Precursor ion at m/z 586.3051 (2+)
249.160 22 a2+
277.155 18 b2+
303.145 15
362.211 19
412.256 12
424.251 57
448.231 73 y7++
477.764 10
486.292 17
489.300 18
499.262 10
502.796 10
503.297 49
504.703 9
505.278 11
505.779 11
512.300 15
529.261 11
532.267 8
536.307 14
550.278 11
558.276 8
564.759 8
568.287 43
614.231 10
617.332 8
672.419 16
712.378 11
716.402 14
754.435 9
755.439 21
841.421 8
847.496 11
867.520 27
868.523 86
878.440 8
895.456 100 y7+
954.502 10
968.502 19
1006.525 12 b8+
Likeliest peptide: LYPEVFEKF
ID confidence: probable, 90%
Mods: none; Precursor error: -0.4 ppm; Intensity explained: 27%; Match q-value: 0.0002; Protein match: ATPase family AAA domain-containing protein 2 (ATAD2, Q6PL18); Location: 447-455; Species: Homo sapiens; Neutral mass: 1170.596 Da; Residues the ladder does not order: L1-Y2, P3-K8

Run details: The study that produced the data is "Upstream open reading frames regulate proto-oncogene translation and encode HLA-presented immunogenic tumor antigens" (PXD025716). Organism: Homo sapiens. Sample conditions: material: CD34-enriched hematopoietic progenitor cells from mobilized blood; clinical group: benign (no hematological malignancy); extract: HLA class I peptides (W6/32 immunoaffinity); method: nano-LC-MS/MS, Orbitrap Fusion Lumos, CID, positive. These peptides were analyzed without prior protease digestion. Method used for fragmentation: CID.